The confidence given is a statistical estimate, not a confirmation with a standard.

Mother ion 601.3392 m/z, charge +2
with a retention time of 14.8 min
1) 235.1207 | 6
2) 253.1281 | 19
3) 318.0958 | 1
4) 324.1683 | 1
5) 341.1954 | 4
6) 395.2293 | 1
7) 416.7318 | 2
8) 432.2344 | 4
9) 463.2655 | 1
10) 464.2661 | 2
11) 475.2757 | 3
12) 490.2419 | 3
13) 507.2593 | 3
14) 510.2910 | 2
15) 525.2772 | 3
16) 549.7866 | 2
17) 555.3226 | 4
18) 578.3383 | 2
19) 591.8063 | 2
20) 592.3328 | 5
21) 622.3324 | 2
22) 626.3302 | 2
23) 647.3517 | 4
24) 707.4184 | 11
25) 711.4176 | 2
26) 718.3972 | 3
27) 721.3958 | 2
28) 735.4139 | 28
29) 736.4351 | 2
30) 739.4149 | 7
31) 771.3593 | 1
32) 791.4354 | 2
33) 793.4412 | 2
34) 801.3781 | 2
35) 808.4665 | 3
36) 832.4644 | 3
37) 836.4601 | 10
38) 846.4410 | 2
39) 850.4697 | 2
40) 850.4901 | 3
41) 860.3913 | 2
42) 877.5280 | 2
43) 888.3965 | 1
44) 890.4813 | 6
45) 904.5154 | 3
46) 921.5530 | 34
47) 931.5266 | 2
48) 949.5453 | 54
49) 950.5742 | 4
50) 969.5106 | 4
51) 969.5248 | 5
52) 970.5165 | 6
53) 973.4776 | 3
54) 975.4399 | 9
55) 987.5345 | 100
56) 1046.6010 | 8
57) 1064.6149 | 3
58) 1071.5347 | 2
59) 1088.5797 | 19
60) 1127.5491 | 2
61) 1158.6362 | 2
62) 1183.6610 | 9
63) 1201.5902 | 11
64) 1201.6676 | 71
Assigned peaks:
y2 +PH	253.1281
y4 +PL	463.2655
y6 +PS	647.3517
y8 +SR	890.4813
y9 +P	987.5345
y10 +T	1088.5797
b5	555.3226
b7 +PS	739.4149
b8 +P	836.4601
b9 +L	949.5453
b9(2+)	475.2757
b10 +P	1046.6010
y2-18	235.1207
y9-18	969.5248
y9-17	970.5165
b7-18	721.3958
b9-18	931.5266
a7	711.4176
a8	808.4665
a9	921.5530
precursor-18(2+)	592.3328
precursor	1201.6676
internal PSPL	395.2293
internal PSRPS	525.2772
internal PSRPSP	622.3324
Best hit: LTPSRPSPLPH
Posterior probability: 99%
Elemental formula: C54H88N16O15
Theoretical neutral mass: 1200.6615 Da
Backbone bonds with an ion: 8 of 10
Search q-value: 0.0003
Source protein: KH domain-containing, RNA-binding, signal transduction-associated protein 1 (Khdrbs1, Q60749)
Location: 32-42
Organism: Mus musculus
Observed mass: 1200.664 Da

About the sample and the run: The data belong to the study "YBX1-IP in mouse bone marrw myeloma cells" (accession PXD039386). The biological source of the sample is Mus musculus. Cell lysis, YBX1 immunoprecipitation, SDS-PAGE, in-gel reduction (DTT), alkylation (iodoacetamide) and trypsin digestion, peptide extraction with acetonitrile/formic acid; LC-MS/MS on Q Exactive HF. The enzyme used for digestion was trypsin. The fragmentation method was CID, and the measurements were made on Q Exactive HF.